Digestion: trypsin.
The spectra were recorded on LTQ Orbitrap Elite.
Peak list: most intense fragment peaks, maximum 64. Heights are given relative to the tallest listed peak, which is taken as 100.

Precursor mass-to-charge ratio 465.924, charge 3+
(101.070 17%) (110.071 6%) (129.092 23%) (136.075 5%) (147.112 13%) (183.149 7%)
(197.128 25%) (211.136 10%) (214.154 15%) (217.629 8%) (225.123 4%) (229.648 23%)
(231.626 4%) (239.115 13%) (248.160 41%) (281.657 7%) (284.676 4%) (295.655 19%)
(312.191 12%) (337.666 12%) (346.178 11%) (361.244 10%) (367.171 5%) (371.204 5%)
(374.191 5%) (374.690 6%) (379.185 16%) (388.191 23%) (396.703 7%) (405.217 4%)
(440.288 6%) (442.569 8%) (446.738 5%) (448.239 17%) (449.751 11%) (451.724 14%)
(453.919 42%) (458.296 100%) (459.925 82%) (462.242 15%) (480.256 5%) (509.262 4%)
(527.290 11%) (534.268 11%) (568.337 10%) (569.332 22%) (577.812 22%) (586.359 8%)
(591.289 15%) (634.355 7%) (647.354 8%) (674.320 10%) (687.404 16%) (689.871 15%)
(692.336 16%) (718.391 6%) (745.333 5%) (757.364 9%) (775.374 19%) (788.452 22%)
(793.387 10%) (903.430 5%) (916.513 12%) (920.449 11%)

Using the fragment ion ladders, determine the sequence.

Charge 3+ and m/z 465.924 put the neutral mass of the precursor at 1394.750 Da.

From the C-terminus, the y series, with water plus one proton (19.018) as its origin:
y1 147.112: +128.094 = K
y2 248.160: +101.048 = T
y3 361.244: +113.084 = L/I
y4 458.296: +97.052 = P
y5 586.359: +128.063 = Q
y6 687.404: +101.045 = T
y7 788.452: +101.048 = T
y8 916.513: +128.061 = Q
Subtracting the last y ion from MH+: 479.24 = residues left unassigned

Together the steps give <gap 479.24>QTTQPLTK, with each open stretch written as its mass. Each L may be isoleucine.

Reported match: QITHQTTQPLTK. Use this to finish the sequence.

479.24 Da is QITH, whose residues add up to 479.249.
Total: 1394.752 Da calculated, 1394.750 Da from the precursor.

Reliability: 0.99
Marked peaks: 458.296 -> y4, 459.925 -> precursor-H2O^3+, 248.160 -> y2, 229.648 -> y4^2+, 788.452 -> y7, 569.332 -> y5-NH3, 577.812 -> y10^2+, 295.655 -> b5-H2O^2+, 101.070 -> a1, 687.404 -> y6, 692.336 -> b6-NH3, 591.289 -> b5-NH3, 462.242 -> b4-H2O, 214.154 -> a2, 239.115 -> int(TH), 147.112 -> y1, 916.513 -> y8, 312.191 -> int(PLT), 449.751 -> y8-H2O^2+, 346.178 -> b6-H2O^2+, 527.290 -> y9^2+, 920.449 -> b8-H2O, 568.337 -> y5-H2O, 361.244 -> y3, 793.387 -> b7-NH3, 586.359 -> y5, 634.355 -> y11^2+, 396.703 -> b7-H2O^2+, 440.288 -> y4-H2O, 110.071 -> H immonium, 480.256 -> b4, 367.171 -> int(THQ), 284.676 -> y5-H2O^2+, 509.262 -> b9-H2O^2+, 225.123 -> b2-NH3, 231.626 -> b4-H2O^2+